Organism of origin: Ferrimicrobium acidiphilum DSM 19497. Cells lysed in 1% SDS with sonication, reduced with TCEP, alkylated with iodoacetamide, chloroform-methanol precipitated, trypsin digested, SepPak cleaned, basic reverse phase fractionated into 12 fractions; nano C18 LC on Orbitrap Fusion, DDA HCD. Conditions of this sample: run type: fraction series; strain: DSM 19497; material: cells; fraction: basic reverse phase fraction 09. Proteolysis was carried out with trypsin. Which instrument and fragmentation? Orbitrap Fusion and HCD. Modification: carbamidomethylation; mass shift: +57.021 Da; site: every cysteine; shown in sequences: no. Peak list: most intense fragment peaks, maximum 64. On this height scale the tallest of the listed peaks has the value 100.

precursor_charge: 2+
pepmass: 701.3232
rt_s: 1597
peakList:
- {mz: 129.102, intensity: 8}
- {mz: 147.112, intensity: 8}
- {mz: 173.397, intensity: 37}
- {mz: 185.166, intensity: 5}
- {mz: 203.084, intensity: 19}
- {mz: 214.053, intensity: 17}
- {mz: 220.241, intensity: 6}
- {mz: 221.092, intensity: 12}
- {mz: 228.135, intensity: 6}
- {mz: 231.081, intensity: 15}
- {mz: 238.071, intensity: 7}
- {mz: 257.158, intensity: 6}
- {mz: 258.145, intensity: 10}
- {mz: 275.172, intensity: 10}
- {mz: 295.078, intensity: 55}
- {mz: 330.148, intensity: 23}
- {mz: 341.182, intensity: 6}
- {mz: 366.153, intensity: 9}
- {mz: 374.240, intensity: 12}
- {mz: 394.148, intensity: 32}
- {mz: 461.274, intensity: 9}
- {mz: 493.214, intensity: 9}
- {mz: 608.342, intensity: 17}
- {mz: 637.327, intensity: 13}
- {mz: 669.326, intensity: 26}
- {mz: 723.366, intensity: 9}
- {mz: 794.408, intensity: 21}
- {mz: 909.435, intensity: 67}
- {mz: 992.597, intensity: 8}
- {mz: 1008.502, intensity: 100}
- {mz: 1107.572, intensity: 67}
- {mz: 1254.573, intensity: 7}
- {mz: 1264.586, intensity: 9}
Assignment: M(+15.99)M(+15.99)VVDADFSVQK [near certain]
Formula: C59H96N14O21S2
Calculated mass: 1400.6316 Da
Precursor error: +0.2 ppm
Matched intensity: 77%
Bonds covered: 10 of 11
Protein: Periplasmic binding protein domain-containing protein (FEAC_28220, A0A0D8FQN3)
Location: 104-115
Observed mass: 1400.632 Da
Order taken from the database: none
Interpreted peaks:
  1008.50 y9
  1107.57 y10
  909.44 y8
  295.08 b2
  394.15 b3
  669.33 prec-CH4SO++
  330.15 b3-CH4SO
  794.41 y7
  608.34 y5
  231.08 b2-CH4SO
  374.24 y3
  258.15 y2-NH3
  275.17 y2
  723.37 y6
  461.27 y4
  493.21 b4
  366.15 a3
  147.11 y1
  129.10 y1-H2O
  228.14 internal-VQ